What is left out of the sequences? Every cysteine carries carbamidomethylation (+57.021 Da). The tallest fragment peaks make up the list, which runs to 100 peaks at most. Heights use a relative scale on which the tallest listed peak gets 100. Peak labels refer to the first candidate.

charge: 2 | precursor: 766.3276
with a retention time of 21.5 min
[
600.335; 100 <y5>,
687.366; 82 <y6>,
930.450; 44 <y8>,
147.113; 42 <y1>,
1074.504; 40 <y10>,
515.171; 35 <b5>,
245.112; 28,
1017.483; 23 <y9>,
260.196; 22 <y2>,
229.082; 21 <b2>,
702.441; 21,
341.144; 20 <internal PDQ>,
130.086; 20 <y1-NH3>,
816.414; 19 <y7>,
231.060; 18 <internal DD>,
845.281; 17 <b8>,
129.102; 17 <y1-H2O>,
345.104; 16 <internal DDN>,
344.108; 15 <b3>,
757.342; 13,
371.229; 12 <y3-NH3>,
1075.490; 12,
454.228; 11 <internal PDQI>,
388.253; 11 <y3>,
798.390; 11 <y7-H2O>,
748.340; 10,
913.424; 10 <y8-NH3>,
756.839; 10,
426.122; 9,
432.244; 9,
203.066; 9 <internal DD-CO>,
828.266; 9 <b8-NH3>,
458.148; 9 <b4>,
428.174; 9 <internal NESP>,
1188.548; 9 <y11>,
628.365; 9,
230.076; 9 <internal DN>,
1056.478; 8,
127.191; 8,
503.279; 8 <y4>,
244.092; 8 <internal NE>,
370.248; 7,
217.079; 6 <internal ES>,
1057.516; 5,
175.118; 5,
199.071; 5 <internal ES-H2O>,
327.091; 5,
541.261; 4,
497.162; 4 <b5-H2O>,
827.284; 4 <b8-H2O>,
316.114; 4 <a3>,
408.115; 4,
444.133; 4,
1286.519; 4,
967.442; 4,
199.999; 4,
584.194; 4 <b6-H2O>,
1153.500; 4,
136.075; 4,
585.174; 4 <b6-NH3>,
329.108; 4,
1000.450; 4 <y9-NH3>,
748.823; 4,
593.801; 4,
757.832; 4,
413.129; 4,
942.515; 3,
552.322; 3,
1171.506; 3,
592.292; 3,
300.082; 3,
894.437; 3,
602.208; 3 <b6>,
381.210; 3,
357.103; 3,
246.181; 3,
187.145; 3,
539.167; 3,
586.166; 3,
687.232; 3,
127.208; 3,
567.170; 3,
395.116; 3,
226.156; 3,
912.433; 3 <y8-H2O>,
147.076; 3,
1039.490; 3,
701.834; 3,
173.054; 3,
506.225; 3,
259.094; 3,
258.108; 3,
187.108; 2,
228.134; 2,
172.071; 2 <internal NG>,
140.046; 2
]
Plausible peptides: {"(ac)-ADDNGSNESPDQIK": "99%"}
Formula: C60H94N18O29
Mass error: -1.8 ppm
Matched intensity: 71%
Bonds covered: 12 of 13
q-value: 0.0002
Measured neutral mass: 1530.641 Da

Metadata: Digestion was done with trypsin. The peptide ions were fragmented by HCD.